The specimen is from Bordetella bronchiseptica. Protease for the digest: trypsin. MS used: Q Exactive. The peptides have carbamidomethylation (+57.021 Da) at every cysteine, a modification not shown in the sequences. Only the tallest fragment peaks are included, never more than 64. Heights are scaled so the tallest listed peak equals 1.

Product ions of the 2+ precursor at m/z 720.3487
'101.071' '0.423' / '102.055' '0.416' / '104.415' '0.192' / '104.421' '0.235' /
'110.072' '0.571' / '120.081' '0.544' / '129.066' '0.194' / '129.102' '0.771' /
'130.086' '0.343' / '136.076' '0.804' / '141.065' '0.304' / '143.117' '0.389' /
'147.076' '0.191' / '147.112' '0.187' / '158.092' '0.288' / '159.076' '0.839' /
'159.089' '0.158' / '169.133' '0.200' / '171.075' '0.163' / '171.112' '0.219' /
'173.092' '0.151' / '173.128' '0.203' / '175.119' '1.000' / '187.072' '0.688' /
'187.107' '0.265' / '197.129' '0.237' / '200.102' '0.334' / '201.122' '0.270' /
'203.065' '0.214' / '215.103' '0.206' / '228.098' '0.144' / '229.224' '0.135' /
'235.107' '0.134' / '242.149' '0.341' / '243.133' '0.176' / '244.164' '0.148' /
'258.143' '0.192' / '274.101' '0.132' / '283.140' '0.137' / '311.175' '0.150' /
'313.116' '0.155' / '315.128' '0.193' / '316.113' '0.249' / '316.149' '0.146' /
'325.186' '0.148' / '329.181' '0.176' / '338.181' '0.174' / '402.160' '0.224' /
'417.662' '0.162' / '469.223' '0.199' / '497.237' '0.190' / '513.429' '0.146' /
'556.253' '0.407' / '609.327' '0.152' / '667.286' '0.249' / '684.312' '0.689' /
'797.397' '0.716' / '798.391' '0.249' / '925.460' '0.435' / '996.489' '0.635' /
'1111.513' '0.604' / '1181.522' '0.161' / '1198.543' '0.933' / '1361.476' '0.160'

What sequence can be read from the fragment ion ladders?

Neutral precursor mass: 1438.683 Da, from m/z 720.3487 at charge 2+.

Beginning at water plus a proton (19.018), read the y ions from the C-terminus:
y1 175.119: +156.101 = R
y2 338.181: +163.062 = Y
y3 469.223: +131.042 = M
y4 556.253: +87.030 = S
y5 684.312: +128.059 = Q
y6 797.397: +113.085 = L/I
y7 925.460: +128.063 = Q
y8 996.489: +71.029 = A
y9 1111.513: +115.024 = D
y10 1198.543: +87.030 = S
Final y -> MH+: 241.15 = perhaps L/I + Q (order unknown)

b series (read from the N-terminus; start 1.007, a proton):
b 129.066: +128.059 = perhaps Q, or A + G (order unknown)
b 242.149: +113.083 = L/I
b 329.181: +87.032 = S

Sequence with mass gaps: [128.059 Da]LSDAQLQSMYR. Each L may be isoleucine.

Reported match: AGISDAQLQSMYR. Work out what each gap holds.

128.059: AG, 128.059 by calculation
Whole peptide: calculated 1438.687 Da, measured 1438.683.

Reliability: 0.99
Fragment assignments:
175.119	y1
338.181	y2
469.223	y3
556.253	y4
684.312	y5
797.397	y6
925.460	y7
996.489	y8
1111.513	y9
1198.543	y10
129.066	b2
242.149	b3
329.181	b4
158.092	y1-NH3
667.286	y5-NH3
1181.522	y10-NH3
497.237	b6-H2O
101.071	a2
143.117	int(GI-CO)
159.076	int(DA-CO)
171.112	int(GI)
173.128	int(IS-CO)
187.072	int(DA)
200.102	int(AQ)
201.122	int(IS)
203.065	int(SD)
258.143	int(GIS)
274.101	int(SDA)
315.128	int(DAQ)
316.149	int(ISD)
402.160	int(SDAQ)
136.076	imm. Y